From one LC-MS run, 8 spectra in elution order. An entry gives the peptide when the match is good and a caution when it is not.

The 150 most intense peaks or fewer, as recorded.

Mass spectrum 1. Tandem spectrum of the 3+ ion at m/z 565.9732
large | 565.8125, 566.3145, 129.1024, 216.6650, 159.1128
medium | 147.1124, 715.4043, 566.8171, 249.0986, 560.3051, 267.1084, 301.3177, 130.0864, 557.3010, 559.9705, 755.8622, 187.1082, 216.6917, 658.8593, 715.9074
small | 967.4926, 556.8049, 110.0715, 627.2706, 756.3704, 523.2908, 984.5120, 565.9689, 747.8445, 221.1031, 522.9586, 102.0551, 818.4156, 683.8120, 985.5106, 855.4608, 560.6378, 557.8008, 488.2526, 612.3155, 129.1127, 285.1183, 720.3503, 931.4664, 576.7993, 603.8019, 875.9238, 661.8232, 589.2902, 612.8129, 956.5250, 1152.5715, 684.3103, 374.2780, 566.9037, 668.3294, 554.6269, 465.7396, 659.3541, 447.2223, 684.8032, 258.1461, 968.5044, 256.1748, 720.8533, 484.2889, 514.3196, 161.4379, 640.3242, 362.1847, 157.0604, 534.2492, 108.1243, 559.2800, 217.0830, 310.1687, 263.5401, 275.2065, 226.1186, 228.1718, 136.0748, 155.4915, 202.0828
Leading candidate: EHLTRLQDAEEVKK - probable, 90%
Elemental formula: C72H122N22O25
Calculated monoisotopic mass: 1694.8951 Da
Precursor mass error: +1.5 ppm
Peaks accounted for:
- a1, 102.0551
- imm(H), 110.0715
- y1-H2O, 129.1024
- imm(R), 129.1127
- y1-NH3, 130.0864
- y1, 147.1124
- b2-H2O, 249.0986
- b2, 267.1084
- y2, 275.2065
- b5-H2O^2, 310.1687
- b3-H2O, 362.1847
- y3, 374.2780
- b8-H2O^2, 488.2526
- y13^3, 522.9586
- y13^3 13C, 523.2908
- precursor-H2O^3, 559.9705
- precursor-NH3^3, 560.3051
- precursor-NH3^3 13C, 560.6378
- precursor^3, 565.9689
- y11^2, 658.8593
- b11^2, 661.8232
- y12^2, 715.4043
- y12^2 13C, 715.9074
- y7, 818.4156

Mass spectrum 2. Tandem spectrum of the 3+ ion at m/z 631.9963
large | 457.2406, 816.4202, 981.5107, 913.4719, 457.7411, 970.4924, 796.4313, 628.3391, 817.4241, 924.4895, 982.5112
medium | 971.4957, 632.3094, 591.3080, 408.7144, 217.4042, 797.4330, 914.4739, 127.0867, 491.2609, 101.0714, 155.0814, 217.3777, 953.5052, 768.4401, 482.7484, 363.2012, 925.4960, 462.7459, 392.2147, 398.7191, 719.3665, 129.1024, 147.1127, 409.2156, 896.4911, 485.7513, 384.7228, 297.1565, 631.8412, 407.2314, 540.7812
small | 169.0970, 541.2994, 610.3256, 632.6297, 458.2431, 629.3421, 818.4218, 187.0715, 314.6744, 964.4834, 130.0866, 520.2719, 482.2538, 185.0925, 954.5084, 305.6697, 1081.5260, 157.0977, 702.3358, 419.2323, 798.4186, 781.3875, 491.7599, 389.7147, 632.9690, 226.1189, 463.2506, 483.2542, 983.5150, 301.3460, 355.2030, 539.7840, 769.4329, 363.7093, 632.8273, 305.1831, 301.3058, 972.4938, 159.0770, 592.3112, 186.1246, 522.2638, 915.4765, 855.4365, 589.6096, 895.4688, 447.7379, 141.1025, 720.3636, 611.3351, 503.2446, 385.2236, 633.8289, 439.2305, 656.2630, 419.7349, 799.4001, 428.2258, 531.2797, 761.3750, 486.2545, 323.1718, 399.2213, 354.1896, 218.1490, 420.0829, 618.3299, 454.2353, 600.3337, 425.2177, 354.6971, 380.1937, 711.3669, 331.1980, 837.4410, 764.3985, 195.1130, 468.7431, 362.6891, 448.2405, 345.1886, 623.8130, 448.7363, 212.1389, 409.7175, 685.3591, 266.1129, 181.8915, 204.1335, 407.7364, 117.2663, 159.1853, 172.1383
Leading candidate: SPSRLSPAQGPPQAQSSAK - secure, 99%
Elemental formula: C79H132N26O28
Calculated monoisotopic mass: 1892.9704 Da
Precursor mass error: -1.8 ppm
Peaks accounted for:
- imm(Q), 101.0714
- internal-GP-CO, 127.0867
- y1-H2O, 129.1024
- y1-NH3, 130.0866
- internal-PA-CO, 141.1025
- y1, 147.1127
- internal-GP, 155.0814
- a2, 157.0977
- internal-SA, 159.0770
- internal-PA, 169.0970
- b2, 185.0925
- internal-PP, 195.1130
- y2, 218.1490
- internal-PQ, 226.1189
- internal-PAQ, 297.1565
- y3, 305.1831
- b6-H2O^2, 305.6697
- b6^2, 314.6744
- internal-PPQ, 323.1718
- b7-H2O^2, 354.1896
- b7^2, 363.2012
- internal-QGPP, 380.1937
- b8-H2O^2, 389.7147
- y4, 392.2147
- b8^2, 398.7191
- b8^2 13C, 399.2213
- y8^2, 408.7144
- y8^2 13C, 409.2156
- y8^2 13C2, 409.7175
- internal-PQAQ, 425.2177
- b4, 428.2258
- b9-NH3^2, 454.2353
- y9^2, 457.2406
- y9^2 13C, 457.7411
- y9^2 13C2, 458.2431
- b9^2, 462.7459
- b9^2 13C, 463.2506
- b10-H2O^2, 482.2538
- b10-NH3^2, 482.7484
- b10-NH3^2 13C, 483.2542
- y10^2, 485.7513
- y10^2 13C, 486.2545
- b10^2, 491.2609
- b10^2 13C, 491.7599
- y5-NH3, 503.2446
- y5, 520.2719
- internal-PPQAQ, 522.2638
- b11-NH3^2, 531.2797
- b11^2, 539.7840
- y11-H2O^2, 540.7812
- y6, 591.3080
- y6 13C, 592.3112
- b6-H2O, 610.3256
- b6, 628.3391
- b6 13C, 629.3421
- y7-NH3, 702.3358
- y7, 719.3665
- y7 13C, 720.3636
- a8, 768.4401
- b8, 796.4313
- b8 13C, 797.4330
- y8-H2O, 798.4186
- y8-NH3, 799.4001
- y8, 816.4202
- y8 13C, 817.4241
- y8 13C2, 818.4218
- y9-H2O, 895.4688
- a9, 896.4911
- y9, 913.4719
- y9 13C, 914.4739
- y9 13C2, 915.4765
- b9, 924.4895
- b9 13C, 925.4960
- b10-NH3, 964.4834
- y10, 970.4924
- y10 13C, 971.4957
- y10 13C2, 972.4938
- b10, 981.5107
- b10 13C, 982.5112
- b10 13C2, 983.5150
- y11-NH3, 1081.5260

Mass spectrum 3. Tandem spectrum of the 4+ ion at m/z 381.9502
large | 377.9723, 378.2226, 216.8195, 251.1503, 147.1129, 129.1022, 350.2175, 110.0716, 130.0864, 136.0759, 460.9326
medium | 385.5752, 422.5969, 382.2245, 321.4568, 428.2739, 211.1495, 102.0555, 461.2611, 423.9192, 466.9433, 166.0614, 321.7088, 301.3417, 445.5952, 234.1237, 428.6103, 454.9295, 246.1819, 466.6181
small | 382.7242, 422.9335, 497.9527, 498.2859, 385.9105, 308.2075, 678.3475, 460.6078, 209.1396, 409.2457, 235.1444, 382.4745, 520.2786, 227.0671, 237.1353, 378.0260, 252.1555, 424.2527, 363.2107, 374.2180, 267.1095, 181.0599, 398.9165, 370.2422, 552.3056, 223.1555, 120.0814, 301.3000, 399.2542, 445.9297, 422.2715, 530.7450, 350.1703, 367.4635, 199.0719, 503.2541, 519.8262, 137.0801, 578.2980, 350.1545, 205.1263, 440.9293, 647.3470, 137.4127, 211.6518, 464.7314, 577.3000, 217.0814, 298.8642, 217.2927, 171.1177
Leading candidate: IHVVDEHTGQYVK - probable, 90%
Elemental formula: C68H105N19O21
Calculated monoisotopic mass: 1523.7732 Da
Precursor mass error: -1.0 ppm
Peaks accounted for:
- imm(E), 102.0555
- imm(H), 110.0716
- y1-H2O, 129.1022
- y1-NH3, 130.0864
- imm(Y), 136.0759
- imm(Y) 13C, 137.0801
- y1, 147.1129
- y3^2, 205.1263
- a2, 223.1555
- y2, 246.1819
- b2, 251.1503
- b2 13C, 252.1555
- b3, 350.2175
- y3, 409.2457
- y4-NH3, 520.2786
- y5-NH3, 577.3000
- y6-NH3, 678.3475

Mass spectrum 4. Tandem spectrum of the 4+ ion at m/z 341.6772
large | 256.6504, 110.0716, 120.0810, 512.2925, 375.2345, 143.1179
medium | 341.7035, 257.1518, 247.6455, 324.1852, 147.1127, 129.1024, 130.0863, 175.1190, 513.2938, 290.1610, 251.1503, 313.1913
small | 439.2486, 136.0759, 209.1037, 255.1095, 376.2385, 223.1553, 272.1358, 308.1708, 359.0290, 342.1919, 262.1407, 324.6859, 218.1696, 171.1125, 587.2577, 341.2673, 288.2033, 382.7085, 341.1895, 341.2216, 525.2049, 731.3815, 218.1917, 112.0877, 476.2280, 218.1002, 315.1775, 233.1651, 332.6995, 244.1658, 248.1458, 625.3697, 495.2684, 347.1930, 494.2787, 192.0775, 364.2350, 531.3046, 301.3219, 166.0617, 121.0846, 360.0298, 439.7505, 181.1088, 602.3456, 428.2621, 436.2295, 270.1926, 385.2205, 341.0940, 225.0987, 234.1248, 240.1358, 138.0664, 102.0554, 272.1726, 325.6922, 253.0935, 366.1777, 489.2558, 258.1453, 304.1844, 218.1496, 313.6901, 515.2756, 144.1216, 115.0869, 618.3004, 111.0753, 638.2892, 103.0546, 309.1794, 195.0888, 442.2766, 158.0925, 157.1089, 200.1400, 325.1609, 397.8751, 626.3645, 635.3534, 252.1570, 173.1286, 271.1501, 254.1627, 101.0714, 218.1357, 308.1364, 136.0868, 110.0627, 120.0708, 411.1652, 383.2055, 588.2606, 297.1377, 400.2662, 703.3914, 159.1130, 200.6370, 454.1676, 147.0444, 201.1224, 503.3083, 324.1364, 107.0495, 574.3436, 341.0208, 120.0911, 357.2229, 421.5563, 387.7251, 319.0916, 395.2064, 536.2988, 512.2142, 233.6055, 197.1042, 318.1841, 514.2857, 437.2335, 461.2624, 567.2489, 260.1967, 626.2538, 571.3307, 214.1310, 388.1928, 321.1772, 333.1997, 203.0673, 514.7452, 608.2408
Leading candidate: TAHDSNILHIDK - favoured, 80%
Peaks accounted for:
- imm(H), 110.0716
- imm(H) 13C, 111.0753
- y1-H2O, 129.1024
- y1-NH3, 130.0863
- y1, 147.1127
- y4-H2O^2, 247.6455
- y4-H2O^2 13C, 248.1458
- y4^2, 256.6504
- y4^2 13C, 257.1518
- y2, 262.1407
- y5-H2O^2, 304.1844
- y5^2, 313.1913
- y5^2 13C, 313.6901
- internal-NIL, 341.2216
- internal-ILH, 364.2350
- internal-HID, 366.1777
- y10^3, 397.8751
- internal-AHDS, 411.1652
- y11^3, 421.5563
- internal-HDSN, 454.1676
- y8-H2O^2, 461.2624
- y4-H2O, 494.2787
- b5, 512.2142
- y4, 512.2925
- y4 13C, 513.2938
- b6-H2O, 608.2408
- y5, 625.3697
- b6, 626.2538

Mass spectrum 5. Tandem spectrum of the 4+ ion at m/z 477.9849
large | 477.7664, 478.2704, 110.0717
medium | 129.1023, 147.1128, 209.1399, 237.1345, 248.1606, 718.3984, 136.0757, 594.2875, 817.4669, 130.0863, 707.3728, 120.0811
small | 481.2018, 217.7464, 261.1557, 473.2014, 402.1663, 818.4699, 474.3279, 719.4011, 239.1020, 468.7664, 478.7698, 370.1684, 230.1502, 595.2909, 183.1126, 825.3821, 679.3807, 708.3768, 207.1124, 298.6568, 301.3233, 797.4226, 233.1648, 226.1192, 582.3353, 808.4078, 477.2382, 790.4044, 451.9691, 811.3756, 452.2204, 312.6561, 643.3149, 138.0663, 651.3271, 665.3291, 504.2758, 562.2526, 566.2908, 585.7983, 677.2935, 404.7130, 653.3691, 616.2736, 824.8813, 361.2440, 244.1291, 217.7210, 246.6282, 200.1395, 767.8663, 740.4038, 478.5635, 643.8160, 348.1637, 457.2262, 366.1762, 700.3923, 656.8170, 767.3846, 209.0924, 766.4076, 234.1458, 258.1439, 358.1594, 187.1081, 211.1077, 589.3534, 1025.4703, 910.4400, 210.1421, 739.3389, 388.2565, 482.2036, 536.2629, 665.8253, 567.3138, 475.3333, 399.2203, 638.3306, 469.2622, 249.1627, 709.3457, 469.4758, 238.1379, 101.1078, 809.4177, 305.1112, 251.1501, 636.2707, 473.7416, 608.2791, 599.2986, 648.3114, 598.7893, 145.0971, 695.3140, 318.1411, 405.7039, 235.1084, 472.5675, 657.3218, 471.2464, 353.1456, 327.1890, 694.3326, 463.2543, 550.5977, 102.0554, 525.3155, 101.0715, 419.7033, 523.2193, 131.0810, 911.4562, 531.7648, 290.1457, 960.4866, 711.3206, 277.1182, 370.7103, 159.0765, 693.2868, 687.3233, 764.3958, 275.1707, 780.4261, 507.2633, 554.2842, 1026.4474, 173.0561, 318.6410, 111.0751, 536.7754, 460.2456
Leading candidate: NLRCHDVYRATFGDNK - secure, 99%
Elemental formula: C81H125N27O25S
Calculated monoisotopic mass: 1907.9061 Da
Precursor mass error: +2.3 ppm
Peaks accounted for:
- imm(K), 101.1078
- imm(H), 110.0717
- imm(H) 13C, 111.0751
- imm(F), 120.0811
- y1-H2O, 129.1023
- y1-NH3, 130.0863
- y2^2, 131.0810
- imm(Y), 136.0757
- y1, 147.1128
- a2, 200.1395
- b2-NH3, 211.1077
- b4^2, 244.1291
- y2, 261.1557
- b5^2, 312.6561
- b6^2, 370.1684
- b7^2, 419.7033
- y9^2, 536.2629
- y5-H2O, 562.2526
- y10^2, 585.7983
- y11^2, 643.3149
- y11^2 13C, 643.8160
- b11-NH3^2, 656.8170
- b11-NH3^2 13C, 657.3218
- b11^2, 665.3291
- b11^2 13C, 665.8253
- b6, 739.3389
- b13^2, 767.3846
- b14^2, 824.8813
- b14^2 13C, 825.3821
Probable second peptide in the scan: HVEDLLTK (2+, m/z 477.77): b2 237.1345, y2 248.1606, y3 361.2440, b3 366.1762, y4 474.3279, b4 481.2018, y5 589.3534, b5 594.2875, b6 707.3728, y6 718.3984, y7 817.4669

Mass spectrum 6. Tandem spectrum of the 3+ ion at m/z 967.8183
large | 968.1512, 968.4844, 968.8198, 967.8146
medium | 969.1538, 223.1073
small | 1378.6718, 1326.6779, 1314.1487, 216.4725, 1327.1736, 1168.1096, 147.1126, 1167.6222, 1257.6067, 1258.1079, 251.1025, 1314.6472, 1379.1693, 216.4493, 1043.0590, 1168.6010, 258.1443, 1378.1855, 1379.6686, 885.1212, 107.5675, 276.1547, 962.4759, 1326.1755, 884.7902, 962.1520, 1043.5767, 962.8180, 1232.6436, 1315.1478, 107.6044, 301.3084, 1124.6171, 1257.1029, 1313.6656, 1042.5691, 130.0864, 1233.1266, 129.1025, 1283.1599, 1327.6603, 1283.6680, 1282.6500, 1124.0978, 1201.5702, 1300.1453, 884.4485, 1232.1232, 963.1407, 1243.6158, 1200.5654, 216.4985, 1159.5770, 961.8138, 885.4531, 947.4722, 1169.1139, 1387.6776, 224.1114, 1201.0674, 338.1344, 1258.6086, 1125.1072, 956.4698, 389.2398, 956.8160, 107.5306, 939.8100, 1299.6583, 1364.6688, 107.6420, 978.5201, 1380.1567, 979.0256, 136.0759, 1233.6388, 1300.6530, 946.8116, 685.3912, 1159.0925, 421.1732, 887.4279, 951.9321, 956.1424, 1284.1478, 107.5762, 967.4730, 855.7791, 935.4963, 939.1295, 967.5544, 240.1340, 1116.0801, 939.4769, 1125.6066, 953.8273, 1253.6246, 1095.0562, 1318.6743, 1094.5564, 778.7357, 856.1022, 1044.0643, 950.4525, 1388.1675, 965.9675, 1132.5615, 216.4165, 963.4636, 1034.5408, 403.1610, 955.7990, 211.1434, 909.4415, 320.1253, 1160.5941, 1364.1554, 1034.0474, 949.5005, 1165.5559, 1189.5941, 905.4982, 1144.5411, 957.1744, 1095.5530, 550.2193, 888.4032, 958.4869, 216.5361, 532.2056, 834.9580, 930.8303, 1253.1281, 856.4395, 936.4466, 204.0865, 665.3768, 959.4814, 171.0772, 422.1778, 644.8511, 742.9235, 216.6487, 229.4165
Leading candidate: SYSTESYGASQTRPVSARPTMAALLEK - probable, 90%
Elemental formula: C124H201N35O43S
Calculated monoisotopic mass: 2900.4338 Da
Precursor mass error: -0.3 ppm
Peaks accounted for:
- y1-H2O, 129.1025
- y1-NH3, 130.0864
- imm(Y), 136.0759
- y1, 147.1126
- a2, 223.1073
- a2 13C, 224.1114
- b2, 251.1025
- y2-H2O, 258.1443
- y2, 276.1547
- b3-H2O, 320.1253
- b3, 338.1344
- y3, 389.2398
- b4-H2O, 421.1732
- b4-H2O 13C, 422.1778
- b5-H2O, 550.2193
- y25^3, 884.4485
- y25^3 13C, 884.7902
- y25^3 13C2, 885.1212
- y25^3 13C3, 885.4531
- precursor-H2O^3, 961.8138
- precursor-H2O^3 13C, 962.1520
- precursor^3, 967.8146
- precursor^3 13C, 968.1512
- precursor^3 13C2, 968.4844
- precursor^3 13C3, 968.8198
- y20-NH3^2, 1034.0474
- y20-NH3^2 13C, 1034.5408
- y20^2, 1042.5691
- y21^2, 1124.0978
- y22-NH3^2, 1159.0925
- y22^2, 1167.6222
- b23^2, 1200.5654
- b23^2 13C, 1201.0674
- b23^2 13C2, 1201.5702
- y23^2, 1232.1232
- b24^2, 1257.1029
- b24^2 13C, 1257.6067
- b24^2 13C2, 1258.1079
- b24^2 13C3, 1258.6086
- y24^2, 1282.6500
- y24^2 13C, 1283.1599
- y24^2 13C2, 1283.6680
- b25^2, 1313.6656
- y25^2, 1326.1755
- y25^2 13C, 1326.6779
- y25^2 13C2, 1327.1736
- b26^2, 1378.1855

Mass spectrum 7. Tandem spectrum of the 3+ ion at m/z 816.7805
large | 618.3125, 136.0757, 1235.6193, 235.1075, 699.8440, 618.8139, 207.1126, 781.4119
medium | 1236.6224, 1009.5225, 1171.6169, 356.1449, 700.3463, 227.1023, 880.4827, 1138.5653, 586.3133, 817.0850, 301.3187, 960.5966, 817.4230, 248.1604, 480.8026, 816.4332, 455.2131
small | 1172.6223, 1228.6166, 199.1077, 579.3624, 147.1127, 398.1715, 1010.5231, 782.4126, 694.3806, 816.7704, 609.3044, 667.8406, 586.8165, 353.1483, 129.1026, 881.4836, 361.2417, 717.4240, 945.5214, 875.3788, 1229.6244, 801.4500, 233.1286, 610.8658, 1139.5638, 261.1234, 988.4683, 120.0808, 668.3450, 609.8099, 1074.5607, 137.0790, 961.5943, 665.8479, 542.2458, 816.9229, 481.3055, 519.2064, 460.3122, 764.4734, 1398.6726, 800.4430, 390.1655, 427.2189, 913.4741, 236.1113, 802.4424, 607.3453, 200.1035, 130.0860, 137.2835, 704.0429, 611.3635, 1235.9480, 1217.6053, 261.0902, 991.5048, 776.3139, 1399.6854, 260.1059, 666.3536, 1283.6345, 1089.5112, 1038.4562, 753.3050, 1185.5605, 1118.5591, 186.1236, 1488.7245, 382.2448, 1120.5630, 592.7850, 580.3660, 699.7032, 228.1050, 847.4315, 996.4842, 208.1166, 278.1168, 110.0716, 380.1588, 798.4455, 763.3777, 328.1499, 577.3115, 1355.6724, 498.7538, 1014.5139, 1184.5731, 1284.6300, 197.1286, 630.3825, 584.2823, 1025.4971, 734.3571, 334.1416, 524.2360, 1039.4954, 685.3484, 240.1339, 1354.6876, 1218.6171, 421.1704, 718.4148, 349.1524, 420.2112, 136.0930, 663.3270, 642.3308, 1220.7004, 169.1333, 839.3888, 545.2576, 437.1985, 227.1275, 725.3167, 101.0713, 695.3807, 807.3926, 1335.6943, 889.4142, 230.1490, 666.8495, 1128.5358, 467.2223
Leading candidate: GERQTIIDTVDPYPVGKPPLPR - probable, 90%
Elemental formula: C110H178N30O33
Calculated monoisotopic mass: 2447.3173 Da
Precursor mass error: +1.0 ppm
Peaks accounted for:
- imm(Q), 101.0713
- imm(Y), 136.0757
- imm(Y) 13C, 137.0790
- y9^2, 480.8026
- y9^2 13C, 481.3055
- b9-H2O^2, 498.7538
- y5, 579.3624
- y5 13C, 580.3660
- y11^2, 610.8658
- y11^2 13C, 611.3635
- b12^2, 663.3270
- y7, 764.4734
- b7-NH3, 781.4119
- b7-NH3 13C, 782.4126
- b7, 798.4455
- b8, 913.4741
- y9, 960.5966
- y9 13C, 961.5943
- b9, 1014.5139
- y11, 1220.7004
- b11, 1228.6166
- b11 13C, 1229.6244
- b13, 1488.7245

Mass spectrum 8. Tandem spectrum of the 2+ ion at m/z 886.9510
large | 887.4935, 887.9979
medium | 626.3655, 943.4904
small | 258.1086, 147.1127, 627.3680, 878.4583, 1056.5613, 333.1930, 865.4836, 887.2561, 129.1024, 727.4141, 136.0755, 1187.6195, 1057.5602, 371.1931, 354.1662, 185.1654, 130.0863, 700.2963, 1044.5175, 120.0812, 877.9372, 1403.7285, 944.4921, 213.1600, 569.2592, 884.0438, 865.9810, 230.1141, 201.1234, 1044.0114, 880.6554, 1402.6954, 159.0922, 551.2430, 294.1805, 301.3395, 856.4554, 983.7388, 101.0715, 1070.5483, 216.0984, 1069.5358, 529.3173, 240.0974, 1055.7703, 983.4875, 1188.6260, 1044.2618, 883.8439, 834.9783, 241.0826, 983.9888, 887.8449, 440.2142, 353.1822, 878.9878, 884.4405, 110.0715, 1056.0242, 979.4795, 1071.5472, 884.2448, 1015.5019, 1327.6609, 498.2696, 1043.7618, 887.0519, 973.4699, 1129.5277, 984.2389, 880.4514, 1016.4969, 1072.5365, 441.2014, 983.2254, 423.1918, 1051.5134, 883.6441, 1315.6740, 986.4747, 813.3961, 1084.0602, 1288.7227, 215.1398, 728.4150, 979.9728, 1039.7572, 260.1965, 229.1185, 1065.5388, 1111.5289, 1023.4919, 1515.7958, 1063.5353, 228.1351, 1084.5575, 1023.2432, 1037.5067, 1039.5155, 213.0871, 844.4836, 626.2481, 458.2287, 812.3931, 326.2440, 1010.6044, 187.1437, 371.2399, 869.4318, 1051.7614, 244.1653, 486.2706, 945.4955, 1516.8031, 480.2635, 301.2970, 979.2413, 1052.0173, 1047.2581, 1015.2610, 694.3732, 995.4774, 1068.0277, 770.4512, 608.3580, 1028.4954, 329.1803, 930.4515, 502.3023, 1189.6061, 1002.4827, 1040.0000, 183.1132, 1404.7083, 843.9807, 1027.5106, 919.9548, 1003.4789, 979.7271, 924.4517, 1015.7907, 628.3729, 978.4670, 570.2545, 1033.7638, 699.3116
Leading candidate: QELSQMLSETPPVWK - secure, 99%
Elemental formula: C79H125N19O25S
Calculated monoisotopic mass: 1771.8815 Da
Precursor mass error: +3.4 ppm
Peaks accounted for:
- a1, 101.0715
- y1-H2O, 129.1024
- y1-NH3, 130.0863
- y1, 147.1127
- imm(W), 159.0922
- internal-LS-H2O, 183.1132
- internal-LS, 201.1234
- internal-SQ, 216.0984
- a2, 230.1141
- b2-H2O, 240.0974
- b2-NH3, 241.0826
- b2, 258.1086
- internal-PPV, 294.1805
- internal-LSQ, 329.1803
- y2, 333.1930
- b3-H2O, 353.1822
- b3-NH3, 354.1662
- b3, 371.1931
- b4-H2O, 440.2142
- b4-NH3, 441.2014
- b4, 458.2287
- internal-PPVW, 480.2635
- y4, 529.3173
- b5-NH3, 569.2592
- y5, 626.3655
- y5 13C, 627.3680
- y5 13C2, 628.3729
- b6-H2O, 699.3116
- b6-NH3, 700.2963
- y6, 727.4141
- y6 13C, 728.4150
- b7-H2O, 812.3931
- y7, 856.4554
- precursor-H2O^2, 877.9372
- y8, 943.4904
- y8 13C, 944.4921
- y8 13C2, 945.4955
- y9, 1056.5613
- y9 13C, 1057.5602
- b10-H2O, 1129.5277
- y10, 1187.6195
- y10 13C, 1188.6260
- y11, 1315.6740
- y12, 1402.6954
- y13, 1515.7958
- y13 13C, 1516.8031

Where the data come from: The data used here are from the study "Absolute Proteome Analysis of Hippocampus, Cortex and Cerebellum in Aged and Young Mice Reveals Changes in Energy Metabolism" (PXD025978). The sample originates from Mus musculus. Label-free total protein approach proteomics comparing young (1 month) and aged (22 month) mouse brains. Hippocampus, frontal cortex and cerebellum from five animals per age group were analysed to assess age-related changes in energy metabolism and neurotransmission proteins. Sample details: strain: C57BL/10J; extract: SDS lysate, MED FASP LysC and trypsin digest. Protein cleavage by trypsin. Data were collected with HCD fragmentation on Q Exactive HF.